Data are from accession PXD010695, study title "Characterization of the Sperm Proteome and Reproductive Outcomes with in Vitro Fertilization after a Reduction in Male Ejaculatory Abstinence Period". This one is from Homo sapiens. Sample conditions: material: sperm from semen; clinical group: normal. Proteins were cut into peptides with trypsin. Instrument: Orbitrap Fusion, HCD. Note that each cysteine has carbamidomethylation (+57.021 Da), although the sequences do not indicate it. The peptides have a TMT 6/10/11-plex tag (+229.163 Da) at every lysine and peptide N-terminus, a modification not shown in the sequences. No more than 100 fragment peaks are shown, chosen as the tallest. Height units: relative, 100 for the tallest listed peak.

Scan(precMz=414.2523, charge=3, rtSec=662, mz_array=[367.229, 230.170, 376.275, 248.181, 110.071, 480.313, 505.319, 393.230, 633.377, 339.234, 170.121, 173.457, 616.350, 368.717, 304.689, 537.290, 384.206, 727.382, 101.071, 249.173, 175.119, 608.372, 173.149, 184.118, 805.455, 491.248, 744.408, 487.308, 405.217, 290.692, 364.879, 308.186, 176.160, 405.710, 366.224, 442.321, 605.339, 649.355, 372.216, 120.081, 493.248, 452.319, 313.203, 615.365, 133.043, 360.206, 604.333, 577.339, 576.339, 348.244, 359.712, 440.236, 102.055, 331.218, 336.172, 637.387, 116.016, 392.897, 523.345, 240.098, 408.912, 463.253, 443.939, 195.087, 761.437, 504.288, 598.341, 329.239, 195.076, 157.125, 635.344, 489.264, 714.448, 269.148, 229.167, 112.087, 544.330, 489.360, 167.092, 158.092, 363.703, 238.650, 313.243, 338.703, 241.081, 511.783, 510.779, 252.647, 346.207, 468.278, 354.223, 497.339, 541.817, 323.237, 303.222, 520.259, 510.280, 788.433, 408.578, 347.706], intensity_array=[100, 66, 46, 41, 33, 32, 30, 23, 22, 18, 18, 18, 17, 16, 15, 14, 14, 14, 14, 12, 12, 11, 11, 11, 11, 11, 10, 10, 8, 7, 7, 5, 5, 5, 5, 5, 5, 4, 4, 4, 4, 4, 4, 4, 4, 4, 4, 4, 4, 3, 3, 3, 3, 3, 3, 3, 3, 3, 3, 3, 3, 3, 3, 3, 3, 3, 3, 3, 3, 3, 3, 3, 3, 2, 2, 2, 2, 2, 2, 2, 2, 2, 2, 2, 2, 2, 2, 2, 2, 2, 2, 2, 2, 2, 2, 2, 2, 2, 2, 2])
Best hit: LHQAGEK
Certainty: tentative, 60%
Competing matches: HLQAGEK - speculative, 15%
Two adjacent residues could be the other way round.
Precursor neutral mass: 1239.735 Da
Peak annotations under the best match: imm. Q at 101.071 | imm. E at 102.055 | imm. H at 110.071 | whole tag at 230.170 | b3++ at 304.689 | y4-H2O++ at 308.186 | b5-H2O++ at 359.712 | b5-NH3++ at 360.206 | b5++ at 368.717 | y5-H2O++ at 372.216 | y1 at 376.275 | p-NH3+++ at 408.578 | p-NH3+++ isotope at 408.912 | a2 at 452.319 | b2 at 480.313 | y2-H2O at 487.308 | y2 at 505.319 | y3-H2O at 544.330 | b3 at 608.372 | y4-H2O at 615.365 | y4-NH3 at 616.350 | y4 at 633.377 | y5-NH3 at 744.408 | y5 at 761.437